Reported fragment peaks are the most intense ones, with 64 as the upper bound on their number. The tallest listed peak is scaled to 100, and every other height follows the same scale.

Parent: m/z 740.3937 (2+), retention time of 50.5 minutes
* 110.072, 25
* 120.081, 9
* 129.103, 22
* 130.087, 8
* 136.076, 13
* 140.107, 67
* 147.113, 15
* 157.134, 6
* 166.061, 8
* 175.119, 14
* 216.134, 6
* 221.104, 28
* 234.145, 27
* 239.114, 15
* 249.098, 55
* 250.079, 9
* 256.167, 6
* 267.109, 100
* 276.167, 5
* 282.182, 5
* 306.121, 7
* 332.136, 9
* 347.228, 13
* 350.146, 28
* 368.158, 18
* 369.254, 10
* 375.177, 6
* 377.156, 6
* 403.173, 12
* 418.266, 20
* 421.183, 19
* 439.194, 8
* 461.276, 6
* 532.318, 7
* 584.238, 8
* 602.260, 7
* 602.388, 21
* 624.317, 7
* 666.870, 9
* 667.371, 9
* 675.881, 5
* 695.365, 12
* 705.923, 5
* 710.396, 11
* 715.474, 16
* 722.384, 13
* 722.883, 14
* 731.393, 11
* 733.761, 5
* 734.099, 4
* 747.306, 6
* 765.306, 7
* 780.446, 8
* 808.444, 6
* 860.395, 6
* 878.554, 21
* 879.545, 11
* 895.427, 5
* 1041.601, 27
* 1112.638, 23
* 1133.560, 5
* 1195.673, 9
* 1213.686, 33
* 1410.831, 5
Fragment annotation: 267.109 (b2), 249.098 (b2-H2O), 1213.686 (y10), 350.146 (b3-H2O), 234.145 (y2), 1041.601 (y8), 110.072 (imm H), 1112.638 (y9), 129.103 (y1-H2O), 602.388 (y5), 418.266 (y4), 421.183 (b4-H2O), 368.158 (b3), 715.474 (y6), 147.113 (y1), 239.114 (a2), 136.076 (imm Y), 347.228 (y3), 731.393 (prec-H2O(2+)), 667.371 (y11-H2O(2+)+i), 666.870 (y11-H2O(2+)), 1195.673 (y10-H2O), 130.087 (y1-NH3), 439.194 (b4), 602.260 (b5), 532.318 (internal YIK[Propionyl]A), 216.134 (y2-H2O), 747.306 (b6-H2O), 256.167 (internal K[Propionyl]A), 461.276 (internal YIK[Propionyl]), 860.395 (b7-H2O), 1133.560 (b9), 675.881 (y11(2+))
Candidate: EHTAYYIK[Propionyl]ALSK
Estimated confidence: strong
Next best: none found
PTMs: propionylation on K8
Calculated mass: 1478.7769 Da
Mass error: -2.8 ppm
Bonds covered: 11 of 11
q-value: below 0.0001
Source protein: Cytochrome b-c1 complex subunit 1, mitochondrial (UQCRC1, P31930)
Residues: 127-138
Organism: Homo sapiens

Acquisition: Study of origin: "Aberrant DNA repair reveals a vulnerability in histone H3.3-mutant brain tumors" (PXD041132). The sample material stems from Homo sapiens. The sample was digested using trypsin. The spectra come from Q Exactive HF, and fragmentation was by HCD.